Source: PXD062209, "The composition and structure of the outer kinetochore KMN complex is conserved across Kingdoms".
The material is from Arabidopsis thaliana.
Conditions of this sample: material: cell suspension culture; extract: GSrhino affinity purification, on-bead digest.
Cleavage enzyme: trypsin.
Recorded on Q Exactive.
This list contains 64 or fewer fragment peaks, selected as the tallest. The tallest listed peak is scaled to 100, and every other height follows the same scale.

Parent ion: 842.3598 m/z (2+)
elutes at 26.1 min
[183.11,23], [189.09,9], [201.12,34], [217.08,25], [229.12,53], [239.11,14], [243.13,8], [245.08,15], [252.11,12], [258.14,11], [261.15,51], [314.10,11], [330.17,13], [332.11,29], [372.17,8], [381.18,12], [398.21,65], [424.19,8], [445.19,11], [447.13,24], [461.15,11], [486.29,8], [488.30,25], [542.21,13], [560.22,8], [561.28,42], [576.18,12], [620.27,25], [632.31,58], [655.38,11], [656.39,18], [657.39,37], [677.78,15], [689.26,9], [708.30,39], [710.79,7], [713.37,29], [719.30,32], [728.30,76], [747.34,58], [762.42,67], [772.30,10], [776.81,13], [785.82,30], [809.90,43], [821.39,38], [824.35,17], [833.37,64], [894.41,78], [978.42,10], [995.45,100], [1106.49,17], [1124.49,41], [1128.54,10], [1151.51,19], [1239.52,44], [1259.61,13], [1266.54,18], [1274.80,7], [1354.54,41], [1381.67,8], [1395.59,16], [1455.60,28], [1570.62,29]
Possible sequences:
  LDTDDETFDAYHNK (99%)
Backbone bonds with an ion: 12 of 13
Annotated peaks:
y8	995.45
y7	894.41
y12^2+	728.30
y3	398.21
y6	747.34
y5	632.31
b2	229.12
y2	261.15
y10	1239.52
y4	561.28
y9	1124.49
y11	1354.54
a2	201.12
y12-H2O^2+	719.30
y13^2+	785.82
y13	1570.62
int. DTD	332.11
y12	1455.60
y10^2+	620.27
int. DT	217.08
int. DTDD	447.13
y9-H2O	1106.49
y11^2+	677.78
int. DE	245.08
y13-H2O^2+	776.81
b5-H2O	542.21
b3	330.17
y3-NH3	381.18
int. DTD-H2O	314.10
int. TDDE	461.15
b4	445.19
b7-H2O	772.30
y8-NH3	978.42
b6	689.26
int. DT-CO	189.09
b5	560.22
int. AYH	372.17